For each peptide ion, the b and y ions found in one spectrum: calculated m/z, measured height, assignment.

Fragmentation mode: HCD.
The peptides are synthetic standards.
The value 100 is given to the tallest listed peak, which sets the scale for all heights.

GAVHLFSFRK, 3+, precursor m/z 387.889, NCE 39
129.066,28.6 "b2"
147.113,67.2 "y1"
228.134,8.9 "b3"
303.214,16.4 "y2"
450.282,31.2 "y3"
467.767,20.2 "y7++"
537.314,68.2 "y4"
684.383,100.0 "y5"
797.467,92.8 "y6"

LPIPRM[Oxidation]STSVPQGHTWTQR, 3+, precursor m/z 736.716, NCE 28
175.119,5.3 "y1"
211.144,8.4 "b2"
324.228,3.4 "b3"
404.225,2.9 "y3"
414.709,6.2 "y6++"
443.220,6.5 "y7++"
500.268,8.1 "b9++"
507.249,3.8 "y8++"
549.802,11.1 "b10++"
555.776,100.0 "y9++"
590.305,8.3 "y4"
605.310,3.1 "y10++"
662.358,3.6 "b12++"
691.352,15.0 "y5"
699.350,14.8 "y12++"
759.398,4.8 "b14++"
809.922,4.9 "b15++"
828.411,6.5 "y6"
885.433,17.8 "y7"
942.960,8.1 "y16++"
999.502,9.9 "y17++"
999.529,9.9 "b9"
1013.491,5.7 "y8"
1048.029,1.6 "y18++"
1098.598,30.8 "b10"
1110.544,33.4 "y9"
1323.709,1.1 "b12"
1380.730,1.3 "b13"

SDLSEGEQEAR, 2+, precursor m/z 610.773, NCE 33
175.119,21.3 "y1"
203.066,33.5 "b2"
246.156,15.3 "y2"
316.150,23.5 "b3"
375.199,10.1 "y3"
403.182,11.0 "b4"
453.202,4.2 "y8++"
503.257,17.7 "y4"
509.744,6.2 "y9++"
532.225,2.3 "b5"
632.300,13.2 "y5"
689.321,83.9 "y6"
818.364,57.3 "y7"
905.396,100.0 "y8"
1018.480,9.7 "y9"

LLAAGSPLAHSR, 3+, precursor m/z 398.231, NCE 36
175.119,22.2 "y1"
227.175,25.2 "b2"
235.627,3.8 "y4++"
262.151,20.8 "y2"
292.169,8.0 "y5++"
298.213,3.8 "b3"
340.696,51.7 "y6++"
384.212,4.9 "y7++"
399.210,36.1 "y3"
412.722,2.1 "y8++"
448.241,1.7 "y9++"
470.247,94.5 "y4"
583.331,55.2 "y5"
680.384,100.0 "y6"
767.416,9.5 "y7"
824.437,37.7 "y8"
895.474,11.9 "y9"
966.512,2.4 "y10"

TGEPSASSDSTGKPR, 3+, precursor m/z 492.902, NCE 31
159.076,32.8 "b2"
175.119,1.0 "y1"
229.148,0.5 "y4++"
272.172,8.7 "y2"
279.672,1.5 "y5++"
288.119,15.9 "b3"
323.188,5.1 "y6++"
380.701,1.6 "y7++"
400.267,1.3 "y3"
424.217,4.6 "y8++"
457.288,6.8 "y4"
467.733,16.3 "y9++"
503.252,13.2 "y10++"
543.241,0.7 "b6"
546.768,27.5 "y11++"
558.336,4.4 "y5"
595.294,100.0 "y12++"
645.368,7.9 "y6"
659.815,1.3 "y13++"
688.326,3.3 "y14++"
760.395,5.0 "y7"
832.332,0.4 "b9"
847.427,7.4 "y8"
934.459,11.7 "y9"
1005.496,7.6 "y10"
1092.528,8.9 "y11"
1189.581,0.6 "y12"

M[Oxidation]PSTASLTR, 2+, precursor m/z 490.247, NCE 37
175.119,42.2 "y1"
245.095,26.5 "b2"
276.167,19.2 "y2"
332.127,4.0 "b3"
389.251,20.2 "y3"
416.730,14.3 "y8++"
476.283,66.7 "y4"
547.320,65.7 "y5"
648.367,64.2 "y6"
735.400,100.0 "y7"
832.452,66.7 "y8"